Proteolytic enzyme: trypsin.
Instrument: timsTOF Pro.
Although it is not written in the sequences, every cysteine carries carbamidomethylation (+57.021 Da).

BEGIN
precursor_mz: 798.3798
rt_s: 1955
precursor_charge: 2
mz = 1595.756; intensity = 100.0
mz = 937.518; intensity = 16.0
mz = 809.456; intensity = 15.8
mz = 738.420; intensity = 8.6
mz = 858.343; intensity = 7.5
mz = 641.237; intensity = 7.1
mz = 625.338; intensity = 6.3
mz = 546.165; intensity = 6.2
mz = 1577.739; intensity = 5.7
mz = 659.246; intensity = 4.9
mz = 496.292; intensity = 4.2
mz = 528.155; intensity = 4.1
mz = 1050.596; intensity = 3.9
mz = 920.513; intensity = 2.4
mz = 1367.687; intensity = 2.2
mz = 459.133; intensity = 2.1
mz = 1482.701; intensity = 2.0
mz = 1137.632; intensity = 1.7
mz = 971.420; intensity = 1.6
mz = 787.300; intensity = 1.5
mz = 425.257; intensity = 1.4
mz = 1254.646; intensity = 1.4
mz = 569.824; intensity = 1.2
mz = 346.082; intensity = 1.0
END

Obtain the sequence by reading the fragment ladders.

Precursor m/z 798.3798 at 2+ works out to 1594.745 Da neutral mass.

The y ladder begins at 19.018 (water plus a proton) and is read from the C-terminus:
y ion 425.257: +406.239 = an unassigned stretch
y ion 496.292: +71.035 = A
y ion 625.338: +129.046 = E
y ion 738.420: +113.082 = L/I
y ion 809.456: +71.036 = A
y ion 937.518: +128.062 = Q
y ion 1050.596: +113.078 = L/I
y ion 1137.632: +87.036 = S
y ion 1367.687: +230.055 = a gap consistent with D + D
y ion 1482.701: +115.014 = D
From the last y ion to the whole peptide (MH+): 113.05 = A with the terminal +42.01

The b series is read from the N-terminus and starts from a proton (1.007):
b ion 459.133: +458.126 = an unassigned stretch
b ion 546.165: +87.032 = S
b ion 659.246: +113.081 = L/I
b ion 787.300: +128.054 = Q
b ion 858.343: +71.043 = A
b ion 971.420: +113.077 = L/I

From these steps alone: (+42.01)-AD<230.055>SLQALEA<406.239>. Read L as L or I.

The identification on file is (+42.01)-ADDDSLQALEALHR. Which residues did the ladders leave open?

- DD: calculated 230.054, observed 230.055
- LHR: calculated 406.244, observed 406.239
The peptide's calculated mass is 1594.759 Da.

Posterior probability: 0.99
Peak annotations: 1595.756 is parent+ | 937.518 is y8+ | 809.456 is y7+ | 738.420 is y6+ | 858.343 is b8+ | 641.237 is b6-H2O+ | 625.338 is y5+ | 546.165 is b5+ | 659.246 is b6+ | 496.292 is y4+ | 528.155 is b5-H2O+ | 1050.596 is y9+ | 1367.687 is y12+ | 459.133 is b4+ | 1482.701 is y13+ | 1137.632 is y10+ | 971.420 is b9+ | 787.300 is b7+ | 425.257 is y3+